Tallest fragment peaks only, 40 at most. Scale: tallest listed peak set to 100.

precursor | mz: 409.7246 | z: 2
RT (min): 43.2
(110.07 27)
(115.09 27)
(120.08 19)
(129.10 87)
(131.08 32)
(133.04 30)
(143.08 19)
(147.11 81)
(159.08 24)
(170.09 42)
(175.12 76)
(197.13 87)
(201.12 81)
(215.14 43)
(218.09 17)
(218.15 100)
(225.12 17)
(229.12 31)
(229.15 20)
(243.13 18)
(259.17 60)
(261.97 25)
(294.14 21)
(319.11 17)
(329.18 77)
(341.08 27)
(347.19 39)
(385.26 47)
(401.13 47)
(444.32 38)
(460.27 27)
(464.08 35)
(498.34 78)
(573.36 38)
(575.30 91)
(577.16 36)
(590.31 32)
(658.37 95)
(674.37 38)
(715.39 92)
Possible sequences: {"NMEIIAK": "98%"}
Modifications: none; Monoisotopic mass: 817.4368 Da; Bond coverage: 4 of 6; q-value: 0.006; Protein match: Dynein heavy chain at 16F (Dhc16F, Q9VWZ3); Order not fixed by the main ion series: N1-M2
Ion assignments: 129.10 is y1-H2O, 147.11 is y1, 201.12 is y2-NH3, 218.09 is a2, 218.15 is y2, 444.32 is y4, 573.36 is y5

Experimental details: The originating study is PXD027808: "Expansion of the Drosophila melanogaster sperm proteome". The sample derives from Drosophila melanogaster. The sample: strain: w1118; material: sperm from seminal vesicles; time: 7 days old; medium: cornmeal medium. The digestion used trypsin. Spectra were acquired on Q Exactive.